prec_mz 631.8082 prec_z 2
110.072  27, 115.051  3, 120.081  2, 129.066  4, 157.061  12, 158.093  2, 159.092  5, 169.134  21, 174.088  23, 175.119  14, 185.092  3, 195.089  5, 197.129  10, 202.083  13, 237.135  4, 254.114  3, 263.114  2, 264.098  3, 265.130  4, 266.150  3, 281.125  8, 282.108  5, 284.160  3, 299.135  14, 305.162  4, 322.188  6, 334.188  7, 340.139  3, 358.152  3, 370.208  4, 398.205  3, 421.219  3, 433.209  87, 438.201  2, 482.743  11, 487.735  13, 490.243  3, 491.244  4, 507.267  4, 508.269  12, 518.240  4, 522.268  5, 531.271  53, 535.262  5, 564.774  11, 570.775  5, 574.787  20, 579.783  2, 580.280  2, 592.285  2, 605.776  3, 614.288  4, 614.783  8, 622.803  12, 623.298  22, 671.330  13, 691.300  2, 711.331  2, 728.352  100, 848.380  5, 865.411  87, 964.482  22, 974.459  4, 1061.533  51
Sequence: NSPVHGYWFR, 99%
Modifications: none
Elemental formula: C60H79N17O14
Precursor mass error: +2.1 ppm
Explained intensity: 88%
Protein's organism: Homo sapiens
Matched peaks: y5 728.352, y6 865.411, y6²⁺ 433.209, y8²⁺ 531.271, y8 1061.533, imm. H 110.072, a2 174.088, y7 964.482, prec-NH3²⁺ 623.298, internal PV-CO 169.134, y9²⁺ 574.787, y1 175.119, b3 299.135, b2 202.083, y4 671.330, y3 508.269, prec-H2O²⁺ 622.803, y7²⁺ 482.743, internal PV 197.129, b3-H2O 281.125, internal PVH 334.188, y2 322.188, imm. W 159.092, b3-NH3 282.108, internal HG 195.089, b5 535.262, y6-NH3 848.380, y2-NH3 305.162, internal VH 237.135, a5 507.267, y3-NH3 491.244, b5-NH3 518.240, a4 370.208, internal HGY 358.152, internal SPV-H2O 266.150, internal SP 185.092, b4 398.205, internal SPV 284.160, internal SPVH 421.219, y1-NH3 158.093, b6 592.285, y5-NH3 711.331, imm. F 120.081

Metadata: Derived from Homo sapiens. Protein cleavage by trypsin. Ions fragmented via HCD.